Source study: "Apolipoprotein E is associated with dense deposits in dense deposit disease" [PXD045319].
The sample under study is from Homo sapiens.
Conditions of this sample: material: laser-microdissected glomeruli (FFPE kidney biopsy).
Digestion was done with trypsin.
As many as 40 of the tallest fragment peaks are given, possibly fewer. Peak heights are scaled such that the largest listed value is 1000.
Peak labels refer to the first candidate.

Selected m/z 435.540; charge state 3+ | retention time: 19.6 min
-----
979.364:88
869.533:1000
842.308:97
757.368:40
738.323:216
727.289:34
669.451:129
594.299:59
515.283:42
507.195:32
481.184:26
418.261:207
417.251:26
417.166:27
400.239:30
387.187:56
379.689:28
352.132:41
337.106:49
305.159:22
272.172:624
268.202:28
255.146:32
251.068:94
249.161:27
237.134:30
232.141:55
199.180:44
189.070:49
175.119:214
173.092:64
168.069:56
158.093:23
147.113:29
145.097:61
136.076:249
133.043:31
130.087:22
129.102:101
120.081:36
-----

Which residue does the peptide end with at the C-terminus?
R = arginine.

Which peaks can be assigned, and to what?
175.119 y1 +R, 232.141 y2 +G, 507.195 y4 +C(cam)D, 727.289 y6 +GY, 842.308 y7 +N(deam), 979.364 y8 +H, 158.093 y1-NH3, 481.184 y8-H2O 2+, 199.180 a2, 133.043 imm C(cam), 136.076 imm Y

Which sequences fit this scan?
LIVHN(deam)GYC(cam)DGR
How sure: firm, 98%

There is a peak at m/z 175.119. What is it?
That peak, m/z 175.119, is y1: the last residue (R), charge 1+.

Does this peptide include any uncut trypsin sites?
No missed sites.

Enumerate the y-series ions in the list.
y1, y2, y4, y6, y7 and y8.

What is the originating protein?
Retinol-binding protein 4 (RBP4, P02753), residues 185 to 195.